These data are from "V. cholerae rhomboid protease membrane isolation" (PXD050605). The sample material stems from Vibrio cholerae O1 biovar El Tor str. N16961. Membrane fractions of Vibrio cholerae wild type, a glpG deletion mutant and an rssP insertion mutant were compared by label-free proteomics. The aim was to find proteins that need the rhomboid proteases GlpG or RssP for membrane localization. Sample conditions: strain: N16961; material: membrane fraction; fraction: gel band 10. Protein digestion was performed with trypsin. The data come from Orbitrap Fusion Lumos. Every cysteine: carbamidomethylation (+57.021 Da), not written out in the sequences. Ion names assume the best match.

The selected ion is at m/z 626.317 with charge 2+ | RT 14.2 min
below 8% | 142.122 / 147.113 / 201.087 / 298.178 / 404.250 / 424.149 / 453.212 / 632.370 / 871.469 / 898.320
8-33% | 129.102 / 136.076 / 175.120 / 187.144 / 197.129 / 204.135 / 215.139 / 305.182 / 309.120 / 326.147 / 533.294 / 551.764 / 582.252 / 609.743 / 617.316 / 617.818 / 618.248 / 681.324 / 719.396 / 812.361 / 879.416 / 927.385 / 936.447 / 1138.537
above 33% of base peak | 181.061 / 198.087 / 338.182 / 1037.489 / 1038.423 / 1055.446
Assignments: 147.11 [y1 +K], 204.14 [y2 +G], 305.18 [y3 +T], 404.25 [y4 +V], 533.29 [y5 +E], 632.37 [y6 +V], 719.40 [y7 +S], 879.42 [y8 +C], 936.45 [y9 +G], 1037.49 [y10 +T], 1138.54 [y11 +T], 215.14 [b2 +LT], 129.10 [y1-H2O], 197.13 [b2-H2O], 298.18 [b3-H2O], 187.14 [a2], 617.32 [precursor-H2O^2], 617.82 [precursor-H2O^2 M+1]
Proposed peptide: LTTGCSVEVTGK - confident
PTMs: only the fixed ones
Formula: C51H90N14O20S
Calculated monoisotopic mass: 1250.6177 Da
Matched intensity: 34%
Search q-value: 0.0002
From protein: Asparagine--tRNA ligase (asnS, Q9KSF9)
Residues: 68-79
Stretches of unproven order: none